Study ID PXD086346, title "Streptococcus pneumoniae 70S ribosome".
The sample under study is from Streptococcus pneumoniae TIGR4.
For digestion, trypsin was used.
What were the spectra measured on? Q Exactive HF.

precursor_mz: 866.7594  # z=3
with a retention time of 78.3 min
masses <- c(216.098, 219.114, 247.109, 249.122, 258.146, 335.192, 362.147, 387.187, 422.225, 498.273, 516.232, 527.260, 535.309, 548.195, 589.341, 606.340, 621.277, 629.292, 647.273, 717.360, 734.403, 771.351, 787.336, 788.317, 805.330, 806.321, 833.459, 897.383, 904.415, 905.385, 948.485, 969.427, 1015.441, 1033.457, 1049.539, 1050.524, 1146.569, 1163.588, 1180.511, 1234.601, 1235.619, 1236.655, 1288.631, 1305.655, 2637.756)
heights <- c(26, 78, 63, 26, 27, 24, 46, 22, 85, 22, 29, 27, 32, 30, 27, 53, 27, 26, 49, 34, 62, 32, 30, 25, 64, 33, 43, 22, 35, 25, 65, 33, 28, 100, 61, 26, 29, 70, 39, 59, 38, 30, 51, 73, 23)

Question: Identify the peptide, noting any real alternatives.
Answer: M(+15.99)VDEGVTGVEFIAANTDVQALSSTK (0.99)

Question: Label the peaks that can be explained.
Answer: 335.192: y3, 422.225: y4, 535.309: y5, 606.340: y6, 734.403: y7, 833.459: y8, 948.485: y9, 1049.539: y10, 1163.588: y11, 1234.601: y12, 1305.655: y13, 247.109: b2, 548.195: b5, 647.273: b6, 805.330: b8, 904.415: b9, 1033.457: b10, 1180.511: b11, 717.360: y7-NH3, 1146.569: y11-NH3, 1288.631: y13-NH3, 787.336: b8-H2O, 1015.441: b10-H2O, 219.114: a2, 216.098: int. NT, 387.187: int. EGVT

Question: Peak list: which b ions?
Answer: b2, b5, b6, b8, b9, b10 and b11.